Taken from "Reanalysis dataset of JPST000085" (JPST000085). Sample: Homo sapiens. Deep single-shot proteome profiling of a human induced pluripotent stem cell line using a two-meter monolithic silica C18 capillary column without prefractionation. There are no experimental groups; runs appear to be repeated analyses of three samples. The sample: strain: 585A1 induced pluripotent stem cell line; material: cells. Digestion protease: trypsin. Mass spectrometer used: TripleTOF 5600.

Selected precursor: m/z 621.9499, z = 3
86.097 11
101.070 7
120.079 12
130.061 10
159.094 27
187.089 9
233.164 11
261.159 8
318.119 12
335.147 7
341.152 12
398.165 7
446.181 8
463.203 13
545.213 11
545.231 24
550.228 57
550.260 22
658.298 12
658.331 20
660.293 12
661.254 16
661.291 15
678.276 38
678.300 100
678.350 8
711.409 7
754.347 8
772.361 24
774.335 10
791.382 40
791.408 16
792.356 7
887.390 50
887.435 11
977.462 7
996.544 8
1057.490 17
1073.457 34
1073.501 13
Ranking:
1. DPQGFINDWLQSQC(+57.02)R (98%)
Modifications: carbamidomethylation on C14
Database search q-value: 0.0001
Species: Homo sapiens
Neutral mass: 1862.828 Da
Order not fixed by the main ion series: D1-G4, Q11-S12, C14-R15
Peak annotations:
- L/I immonium, 86.097
- Q immonium, 101.070
- F immonium, 120.079
- W immonium, 159.094
- int(FI-CO), 233.164
- int(FI), 261.159
- y2-NH3, 318.119
- y2, 335.147
- b4, 398.165
- y3-NH3, 446.181
- y3, 463.203
- b5, 545.231
- b6, 658.331
- y5-H2O, 660.293
- y5, 678.300
- b7-H2O, 754.347
- b7, 772.361
- y6, 791.382
- b8, 887.390
- y7, 977.462
- b9, 1073.457